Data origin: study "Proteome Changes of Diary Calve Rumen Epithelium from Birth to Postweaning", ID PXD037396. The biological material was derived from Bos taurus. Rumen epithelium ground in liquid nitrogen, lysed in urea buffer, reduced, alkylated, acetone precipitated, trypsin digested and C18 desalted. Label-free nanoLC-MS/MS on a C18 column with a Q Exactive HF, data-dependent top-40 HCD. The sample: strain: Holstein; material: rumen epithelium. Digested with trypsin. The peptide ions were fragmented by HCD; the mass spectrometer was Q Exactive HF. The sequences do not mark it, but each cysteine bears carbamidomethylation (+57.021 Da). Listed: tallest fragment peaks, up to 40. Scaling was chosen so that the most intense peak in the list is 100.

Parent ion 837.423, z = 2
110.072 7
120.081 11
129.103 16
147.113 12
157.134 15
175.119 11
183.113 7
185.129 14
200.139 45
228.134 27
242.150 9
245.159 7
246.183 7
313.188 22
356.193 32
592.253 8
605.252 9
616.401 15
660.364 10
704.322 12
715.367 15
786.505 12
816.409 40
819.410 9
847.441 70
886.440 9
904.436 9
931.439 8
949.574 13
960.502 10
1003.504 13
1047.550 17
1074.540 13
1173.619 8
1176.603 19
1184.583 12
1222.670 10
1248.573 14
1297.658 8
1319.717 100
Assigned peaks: y7 = 816.409, b3 = 313.188, y1-H2O = 129.103, a2 = 157.134, b2 = 185.129, y11 = 1248.573, y11-CH4SO = 1184.583, y1 = 147.113, y8 = 931.439, y12-CH4SO = 1297.658
Sequences that fit:
1. AIQLGM[Oxidation]LDPAEKDEK (confidence 90%)
PTMs: oxidation on M6
Molecular formula: C71H120N18O26S
Share of listed intensity explained: 23%
Backbone bonds with an ion: 6 of 14